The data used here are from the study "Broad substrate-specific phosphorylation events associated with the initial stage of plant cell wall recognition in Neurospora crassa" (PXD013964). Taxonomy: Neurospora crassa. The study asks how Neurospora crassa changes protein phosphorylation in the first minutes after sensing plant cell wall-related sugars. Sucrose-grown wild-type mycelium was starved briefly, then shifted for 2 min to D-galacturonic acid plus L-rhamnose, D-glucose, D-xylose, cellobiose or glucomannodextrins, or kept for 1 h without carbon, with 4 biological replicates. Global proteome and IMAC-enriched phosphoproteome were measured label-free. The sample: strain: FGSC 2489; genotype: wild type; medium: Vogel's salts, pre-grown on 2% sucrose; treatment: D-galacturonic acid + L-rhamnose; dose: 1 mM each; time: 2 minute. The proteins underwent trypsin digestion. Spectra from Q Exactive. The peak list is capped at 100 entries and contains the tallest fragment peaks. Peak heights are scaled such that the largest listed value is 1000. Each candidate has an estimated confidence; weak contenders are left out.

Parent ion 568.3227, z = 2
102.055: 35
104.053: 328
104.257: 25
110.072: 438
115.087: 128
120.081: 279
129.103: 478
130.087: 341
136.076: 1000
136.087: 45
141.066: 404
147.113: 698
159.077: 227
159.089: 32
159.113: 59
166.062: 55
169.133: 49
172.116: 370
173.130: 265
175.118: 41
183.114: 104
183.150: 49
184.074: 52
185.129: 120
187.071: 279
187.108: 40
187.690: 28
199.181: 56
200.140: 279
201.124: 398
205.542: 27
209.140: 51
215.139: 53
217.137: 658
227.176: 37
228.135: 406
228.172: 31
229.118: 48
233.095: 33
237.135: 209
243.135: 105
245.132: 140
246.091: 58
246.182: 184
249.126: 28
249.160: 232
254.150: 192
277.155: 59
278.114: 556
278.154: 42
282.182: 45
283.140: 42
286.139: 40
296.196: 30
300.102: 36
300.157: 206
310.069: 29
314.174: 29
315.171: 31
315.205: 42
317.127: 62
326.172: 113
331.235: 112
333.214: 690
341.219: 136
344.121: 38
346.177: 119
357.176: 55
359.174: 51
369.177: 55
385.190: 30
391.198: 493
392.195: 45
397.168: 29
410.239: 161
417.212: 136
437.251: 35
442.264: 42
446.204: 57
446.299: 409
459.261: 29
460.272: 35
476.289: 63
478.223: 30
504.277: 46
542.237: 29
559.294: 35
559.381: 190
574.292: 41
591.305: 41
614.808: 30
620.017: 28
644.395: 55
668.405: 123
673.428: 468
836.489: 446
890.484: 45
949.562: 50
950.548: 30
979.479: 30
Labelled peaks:
y1 +K: 147.113
y2 +V: 246.182
y3 +S: 333.214
y4 +I: 446.299
y5 +I: 559.381
y6 +N: 673.428
y7 +Y: 836.489
y8 +L: 949.562
b2 +AD: 187.071
b3 +L: 300.157
y1-H2O: 129.103
y1-NH3: 130.087
y2-H2O: 228.172
y3-H2O: 315.205
y7-NH3++: 410.239
a2: 159.077
NII internal: 341.219
LYN internal: 391.198
Y immonium: 136.076
Sequence: ADLYNIISVK
Estimated confidence: 99%
Close rivals: none in contention
Precursor error: +2.1 ppm; Explained intensity: 43%; Cleavages seen: 8 of 9; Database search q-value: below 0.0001; Protein's organism: Neurospora crassa; Measured neutral mass: 1134.631 Da